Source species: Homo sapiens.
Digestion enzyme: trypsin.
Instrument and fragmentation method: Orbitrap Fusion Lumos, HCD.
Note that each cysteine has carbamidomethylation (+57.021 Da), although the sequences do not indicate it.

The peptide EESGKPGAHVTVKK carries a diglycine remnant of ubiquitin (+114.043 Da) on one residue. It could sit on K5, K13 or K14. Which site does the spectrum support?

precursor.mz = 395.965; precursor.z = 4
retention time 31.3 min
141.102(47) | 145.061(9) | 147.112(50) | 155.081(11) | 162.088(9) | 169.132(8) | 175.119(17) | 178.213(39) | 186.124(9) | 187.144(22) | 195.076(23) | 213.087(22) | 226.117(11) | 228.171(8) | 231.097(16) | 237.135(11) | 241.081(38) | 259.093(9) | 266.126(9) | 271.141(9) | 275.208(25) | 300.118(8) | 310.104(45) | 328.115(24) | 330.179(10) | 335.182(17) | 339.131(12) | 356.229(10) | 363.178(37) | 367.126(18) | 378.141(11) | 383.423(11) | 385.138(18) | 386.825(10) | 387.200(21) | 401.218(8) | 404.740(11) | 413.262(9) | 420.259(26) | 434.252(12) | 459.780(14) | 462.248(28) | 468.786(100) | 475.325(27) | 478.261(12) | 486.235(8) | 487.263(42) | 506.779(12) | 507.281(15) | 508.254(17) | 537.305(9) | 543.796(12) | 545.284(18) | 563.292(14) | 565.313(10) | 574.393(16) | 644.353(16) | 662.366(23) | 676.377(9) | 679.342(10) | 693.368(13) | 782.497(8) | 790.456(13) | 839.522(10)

Site: K5. Peptide: EESGK(gg)PGAHVTVKK. y8++ at 420.259, y9++ at 468.786 and y4 at 475.325: consistent with K5, not with K13. Placement on K5 fits y1 at 147.112, y9++ at 468.786 and y4 at 475.325; placement on K14 does not.

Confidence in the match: 99%
Matched peaks: y1 at 147.112, int PGA at 226.117, a2 at 231.097, b2-H2O at 241.081, b2 at 259.093, int GAH at 266.126, y2 at 275.208, b3-H2O at 328.115, y6++ at 356.229, int PGAH at 363.178, b4-H2O at 385.138, int SGK(gg) at 387.200, y8++ at 420.259, y9-H2O++ at 459.780, int PGAHV at 462.248, y9++ at 468.786, y4 at 475.325, int PGAHVT at 563.292, y5 at 574.393, y7 at 782.497